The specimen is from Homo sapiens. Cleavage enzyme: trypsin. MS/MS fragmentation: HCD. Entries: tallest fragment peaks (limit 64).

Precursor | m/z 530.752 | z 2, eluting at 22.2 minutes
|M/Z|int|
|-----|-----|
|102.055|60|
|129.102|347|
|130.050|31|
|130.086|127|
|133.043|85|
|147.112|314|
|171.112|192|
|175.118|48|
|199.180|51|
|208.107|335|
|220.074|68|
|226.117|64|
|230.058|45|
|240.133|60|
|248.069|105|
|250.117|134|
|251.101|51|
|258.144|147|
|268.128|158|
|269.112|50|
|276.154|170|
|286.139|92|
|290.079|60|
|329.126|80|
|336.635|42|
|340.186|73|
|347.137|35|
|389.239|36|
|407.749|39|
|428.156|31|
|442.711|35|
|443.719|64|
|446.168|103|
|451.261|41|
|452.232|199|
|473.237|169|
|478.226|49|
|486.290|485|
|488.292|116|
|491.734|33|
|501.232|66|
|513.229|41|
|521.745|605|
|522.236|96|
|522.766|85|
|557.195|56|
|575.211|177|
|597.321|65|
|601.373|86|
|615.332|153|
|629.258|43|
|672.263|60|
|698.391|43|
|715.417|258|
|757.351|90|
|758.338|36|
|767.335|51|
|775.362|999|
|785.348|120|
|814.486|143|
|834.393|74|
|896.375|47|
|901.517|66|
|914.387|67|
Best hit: [+42.0106]-DKC[+57.0215]EPLEK
Confidence: 99%
Theoretical neutral mass: 1059.4907 Da | Backbone bonds with an ion: 7 of 7 | Neutral mass: 1059.489 Da
Assigned peaks: 102.055 imm E, 129.102 y1-18, 130.050 a1, 130.086 y1-17, 133.043 imm C(cam), 147.112 y1, 258.144 a2, 268.128 b2-18, 269.112 b2-17, 276.154 y2, 286.139 b2, 290.079 internal C[+57.0215]E, 336.635 b5^2+, 340.186 internal EPL, 389.239 y3, 428.156 b3-18, 443.719 y7-17^2+, 446.168 b3, 452.232 y7^2+, 486.290 y4, 521.745 prec-18^2+, 522.236 prec-17^2+, 557.195 b4-18, 575.211 b4, 597.321 y5-18, 615.332 y5, 672.263 b5, 757.351 y6-18, 758.338 y6-17, 767.335 b6-18, 775.362 y6, 785.348 b6, 896.375 b7-18, 914.387 b7